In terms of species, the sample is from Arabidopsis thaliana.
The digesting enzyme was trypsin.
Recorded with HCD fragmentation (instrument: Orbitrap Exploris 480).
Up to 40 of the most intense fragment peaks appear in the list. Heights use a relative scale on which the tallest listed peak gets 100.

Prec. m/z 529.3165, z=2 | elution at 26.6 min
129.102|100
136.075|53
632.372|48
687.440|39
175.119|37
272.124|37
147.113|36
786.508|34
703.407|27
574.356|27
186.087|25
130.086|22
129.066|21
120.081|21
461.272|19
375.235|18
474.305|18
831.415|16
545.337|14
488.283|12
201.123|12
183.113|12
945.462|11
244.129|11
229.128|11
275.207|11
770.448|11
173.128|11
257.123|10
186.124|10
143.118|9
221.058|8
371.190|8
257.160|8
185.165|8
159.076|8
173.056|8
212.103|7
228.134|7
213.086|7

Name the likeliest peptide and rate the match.
DGVVLIGEKK
Reliability: almost certain, 99%

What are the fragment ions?
- y1-H2O, 129.10
- y1-NH3, 130.09
- y1, 147.11
- b2, 173.06
- a3, 244.13
- b3, 272.12
- y2, 275.21
- b4, 371.19
- y4, 461.27
- y5, 574.36
- y6, 687.44
- y7, 786.51
Probably co-isolated: AGGAYTM(ox)NTASAVTVR, charge 3, m/z 529.26; its peaks: b2 129.07, y1 175.12, b3 186.09, b4 257.12, y3 375.24, y4 474.31, y5 545.34, y6 632.37, y7 703.41